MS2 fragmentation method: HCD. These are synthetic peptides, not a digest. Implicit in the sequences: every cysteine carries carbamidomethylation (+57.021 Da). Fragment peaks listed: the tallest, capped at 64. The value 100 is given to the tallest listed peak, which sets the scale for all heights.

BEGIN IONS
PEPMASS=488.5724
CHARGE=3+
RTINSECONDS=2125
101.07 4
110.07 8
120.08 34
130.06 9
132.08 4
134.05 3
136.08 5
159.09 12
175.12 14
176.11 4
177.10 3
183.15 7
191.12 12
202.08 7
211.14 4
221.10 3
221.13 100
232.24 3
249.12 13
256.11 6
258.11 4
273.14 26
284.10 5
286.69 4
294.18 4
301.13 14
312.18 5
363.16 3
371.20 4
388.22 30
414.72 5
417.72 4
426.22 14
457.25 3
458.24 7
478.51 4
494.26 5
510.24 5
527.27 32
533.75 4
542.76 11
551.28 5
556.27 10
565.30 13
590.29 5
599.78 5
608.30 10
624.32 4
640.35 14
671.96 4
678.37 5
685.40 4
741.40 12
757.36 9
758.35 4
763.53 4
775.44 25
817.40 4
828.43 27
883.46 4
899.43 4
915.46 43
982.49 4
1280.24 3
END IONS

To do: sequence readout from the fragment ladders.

The precursor appears at m/z 488.5724 with charge 3+; its neutral mass is 1462.695 Da.

Series: y; read from: C-terminus; start: water plus a proton (19.018):
y1 175.12: +156.10 = R
y2 312.18: +137.06 = H
y3 426.22: +114.04 = N
y4 527.27: +101.05 = T
y5 640.35: +113.08 = L/I
y6 741.40: +101.05 = T
y7 828.43: +87.03 = S
y8 915.46: +87.03 = S
The gap from the last y ion to the whole peptide (MH+) is 548.24, which corresponds to an unassigned stretch

The b ladder begins at 1.007 (a proton) and is read from the N-terminus:
b2 249.12: +248.11 = a gap consistent with F + T
b3 363.16: +114.04 = N

b 363.16 plus y 915.46 differs from the neutral mass plus two protons by 186.09 = W

Partial sequence: [248.11 Da]NWSSTLTNHR. Leu and Ile weigh the same, so both are written L.

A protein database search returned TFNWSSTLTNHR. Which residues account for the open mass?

248.11 = TF (calculated 248.116)
Its calculated mass is 1462.695 Da, and the precursor gives 1462.695.

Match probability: 0.99
Assigned peaks:
y1 +R	175.12
y2 +H	312.18
y3 +N	426.22
y4 +T	527.27
y5 +L	640.35
y6 +T	741.40
y6++	371.20
y7 +S	828.43
y7++	414.72
y8 +S	915.46
y8++	458.24
y9++ +W	551.28
y10++ +N	608.30
b2 +TF	249.12
b3 +N	363.16
y4-NH3	510.24
y9-NH3++	542.76
y10-NH3++	599.78
a2	221.13
internal NW-CO	273.14
internal NW	301.13
imm H	110.07
imm F	120.08
imm W	159.09